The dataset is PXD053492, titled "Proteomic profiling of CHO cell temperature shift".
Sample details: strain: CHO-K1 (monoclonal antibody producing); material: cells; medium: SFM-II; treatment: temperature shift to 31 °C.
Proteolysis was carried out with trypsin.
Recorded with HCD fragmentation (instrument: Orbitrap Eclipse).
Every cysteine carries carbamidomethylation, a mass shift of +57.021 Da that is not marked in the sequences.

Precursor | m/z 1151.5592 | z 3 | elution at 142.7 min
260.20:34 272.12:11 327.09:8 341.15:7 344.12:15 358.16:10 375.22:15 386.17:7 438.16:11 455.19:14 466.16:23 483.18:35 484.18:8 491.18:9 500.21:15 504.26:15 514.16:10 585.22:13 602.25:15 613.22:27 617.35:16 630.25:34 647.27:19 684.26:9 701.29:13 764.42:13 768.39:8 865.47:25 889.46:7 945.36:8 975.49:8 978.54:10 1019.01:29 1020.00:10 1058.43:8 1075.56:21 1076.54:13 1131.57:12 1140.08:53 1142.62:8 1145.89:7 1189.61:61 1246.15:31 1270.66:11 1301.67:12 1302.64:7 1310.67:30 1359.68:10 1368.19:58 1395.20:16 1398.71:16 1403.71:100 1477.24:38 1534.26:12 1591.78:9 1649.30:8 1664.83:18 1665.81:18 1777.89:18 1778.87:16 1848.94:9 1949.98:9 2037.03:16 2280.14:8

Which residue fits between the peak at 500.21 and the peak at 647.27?
Observed 147.06, residue mass 147.07, matched to phenylalanine (F).

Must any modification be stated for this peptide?
No reportable modification.

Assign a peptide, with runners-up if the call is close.
- GVDNNFADELVELSTALEHQEYITFLEDLK, almost certain, 99%

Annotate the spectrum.
1403.71 y24^2+; 1189.61 y20^2+; 1368.19 y23^2+; 1140.08 y19^2+; 1477.24 y25^2+; 483.18 b5-NH3; 260.20 y2; 630.25 b6-NH3; 1246.15 y21^2+; 1310.67 y22^2+; 1019.01 y17^2+; 865.47 y7; 1075.56 y18^2+; 647.27 b6; 1777.89 y14; 1664.83 y13; 1398.71 y11; 2037.03 y17; 1395.20 y24-NH3^2+; 617.35 y5; 504.26 y4; 500.21 b5; 344.12 int. DNN; 375.22 y3; 764.42 y6; 701.29 b7-NH3; 1301.67 y22-H2O^2+; 1131.57 y19-NH3^2+; 1534.26 y26^2+; 1270.66 y10; 272.12 b3; 978.54 y8; 358.16 int. DEL; 1359.68 y23-NH3^2+; 1848.94 y15; 1949.98 y16; 768.39 y12^2+; 975.49 y16^2+; 945.36 b9-NH3; 1058.43 b10-NH3; 1145.89 p-NH3^3+; 889.46 y14^2+; 386.17 b4